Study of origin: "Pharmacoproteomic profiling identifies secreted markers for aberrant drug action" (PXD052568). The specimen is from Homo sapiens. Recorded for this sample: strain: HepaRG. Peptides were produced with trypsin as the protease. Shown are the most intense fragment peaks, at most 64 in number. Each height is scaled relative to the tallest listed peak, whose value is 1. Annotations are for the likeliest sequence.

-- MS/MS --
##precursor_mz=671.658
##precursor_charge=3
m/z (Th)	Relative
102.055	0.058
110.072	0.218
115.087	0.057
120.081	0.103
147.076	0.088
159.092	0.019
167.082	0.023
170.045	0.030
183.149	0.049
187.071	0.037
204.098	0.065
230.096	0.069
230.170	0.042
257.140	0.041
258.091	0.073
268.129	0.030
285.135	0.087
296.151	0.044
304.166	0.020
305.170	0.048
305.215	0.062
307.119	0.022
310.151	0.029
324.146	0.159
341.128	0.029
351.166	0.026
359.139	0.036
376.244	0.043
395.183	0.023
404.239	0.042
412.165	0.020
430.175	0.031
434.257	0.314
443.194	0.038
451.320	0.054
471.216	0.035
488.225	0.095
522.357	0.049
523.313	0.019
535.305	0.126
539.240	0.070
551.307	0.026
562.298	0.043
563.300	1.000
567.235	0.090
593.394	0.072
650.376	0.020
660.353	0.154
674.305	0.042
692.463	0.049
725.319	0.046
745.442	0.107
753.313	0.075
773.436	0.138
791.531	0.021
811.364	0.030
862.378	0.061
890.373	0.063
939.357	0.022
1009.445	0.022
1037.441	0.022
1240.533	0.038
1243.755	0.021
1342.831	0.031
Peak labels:
* 147.076 = y1 +Q
* 204.098 = y2 +G
* 351.166 = y3 +F
* 488.225 = y4 +H
* 674.305 = y5 +W
* 811.364 = y6 +H
* 1240.533 = y10
* 434.257 = b1 +(tmtpro)-E
* 563.300 = b2 +E
* 660.353 = b3 +P
* 773.436 = b4 +I
* 187.071 = y2-NH3
* 535.305 = a2
* 745.442 = a4
* 230.096 = PC(cam)-CO internal
* 257.140 = HF-CO internal
* 258.091 = PC(cam) internal
* 285.135 = HF internal
* 296.151 = HW-CO internal
* 310.151 = TAH internal
* 324.146 = HW internal
* 341.128 = PC(cam)T-H2O internal
* 359.139 = PC(cam)T internal
* 395.183 = AHW internal
* 430.175 = PC(cam)TA internal
* 471.216 = WHF internal
* 567.235 = PC(cam)TAH internal
* 753.313 = PC(cam)TAHW internal
* 102.055 = immonium E
* 110.072 = immonium H
* 120.081 = immonium F
* 159.092 = immonium W
* 305.215 = cleaved tag
Putative IDs: {"(tmtpro)-EEPIPC(cam)TAHWHFGQ": "99%"}
Modified residues: a TMTpro tag on the N-terminus and carbamidomethylation on C6
Elemental formula: C85[13C]7H130N22[15N]2O25S
Monoisotopic mass: 2011.9535 Da
Explained intensity: 75%
Cleavages seen: 10 of 13
From protein: Ribosyldihydronicotinamide dehydrogenase [quinone] (NQO2, P16083)
Position in protein: 218-231
Measured neutral mass: 2011.952 Da